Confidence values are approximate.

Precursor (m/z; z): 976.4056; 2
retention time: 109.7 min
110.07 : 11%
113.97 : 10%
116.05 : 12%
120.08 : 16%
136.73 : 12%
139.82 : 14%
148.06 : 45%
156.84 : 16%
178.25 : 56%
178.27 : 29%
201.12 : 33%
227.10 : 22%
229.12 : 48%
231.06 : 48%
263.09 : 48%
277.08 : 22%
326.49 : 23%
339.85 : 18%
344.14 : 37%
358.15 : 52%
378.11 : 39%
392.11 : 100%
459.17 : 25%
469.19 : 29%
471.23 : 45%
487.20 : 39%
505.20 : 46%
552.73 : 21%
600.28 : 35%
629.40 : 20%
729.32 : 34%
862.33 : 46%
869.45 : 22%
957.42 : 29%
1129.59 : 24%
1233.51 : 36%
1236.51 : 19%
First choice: M[Oxidation]EDLPEMIEELDIDDE
Match confidence: 99%
Chemical formula: C80H126N16O36S2
Mass error: +0.2 ppm
Backbone bonds with an ion: 8 of 15
Observed mass: 1950.797 Da
Stretches of unproven order: M1-E2, P5-M7, I8-E10, L11-I13
Ion assignments:
mz,ion
148.06,y1
263.09,y2
378.11,y3
277.08,b2
392.11,b3
505.20,b4
862.33,b7
1233.51,b10
957.42,b8-H2O
344.14,internal-DID
459.17,internal-DIDD
487.20,internal-EELD
729.32,internal-PEMIEE

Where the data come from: Protein digestion was performed with trypsin. Fragmentation = HCD.